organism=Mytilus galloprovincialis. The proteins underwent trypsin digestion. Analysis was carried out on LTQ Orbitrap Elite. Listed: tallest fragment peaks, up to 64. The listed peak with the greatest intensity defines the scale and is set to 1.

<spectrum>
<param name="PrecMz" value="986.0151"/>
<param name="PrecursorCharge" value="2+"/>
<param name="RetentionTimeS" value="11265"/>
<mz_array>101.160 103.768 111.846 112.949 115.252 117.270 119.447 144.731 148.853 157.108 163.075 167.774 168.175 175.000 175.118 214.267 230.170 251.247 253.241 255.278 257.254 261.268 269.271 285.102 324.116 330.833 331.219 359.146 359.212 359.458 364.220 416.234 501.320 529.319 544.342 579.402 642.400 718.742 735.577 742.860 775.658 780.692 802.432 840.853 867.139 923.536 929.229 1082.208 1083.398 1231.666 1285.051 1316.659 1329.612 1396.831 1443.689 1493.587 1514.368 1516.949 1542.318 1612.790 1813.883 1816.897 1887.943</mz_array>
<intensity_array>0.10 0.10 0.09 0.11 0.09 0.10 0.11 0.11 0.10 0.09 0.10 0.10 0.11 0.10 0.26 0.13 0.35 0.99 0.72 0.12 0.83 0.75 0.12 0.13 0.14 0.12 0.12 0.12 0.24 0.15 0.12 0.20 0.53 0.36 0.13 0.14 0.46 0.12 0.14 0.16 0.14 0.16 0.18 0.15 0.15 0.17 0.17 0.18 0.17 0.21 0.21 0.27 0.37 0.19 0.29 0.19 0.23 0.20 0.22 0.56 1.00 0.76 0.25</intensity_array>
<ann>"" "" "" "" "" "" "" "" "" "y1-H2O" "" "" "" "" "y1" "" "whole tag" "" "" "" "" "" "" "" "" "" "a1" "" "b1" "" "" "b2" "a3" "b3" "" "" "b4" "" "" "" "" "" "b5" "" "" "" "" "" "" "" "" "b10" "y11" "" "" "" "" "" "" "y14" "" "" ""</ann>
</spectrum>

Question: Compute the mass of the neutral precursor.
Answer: First m/z − 1.00728, then × 2: 1970.016 Da.

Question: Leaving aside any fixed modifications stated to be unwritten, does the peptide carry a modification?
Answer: Yes. To be listed: a TMT 6/10/11-plex tag on the N-terminus and carbamidomethylation on C5.

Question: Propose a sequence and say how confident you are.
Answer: {"(+229.16)-EGLIC(+57.02)NETLGYFLGR": "very high, 99%"}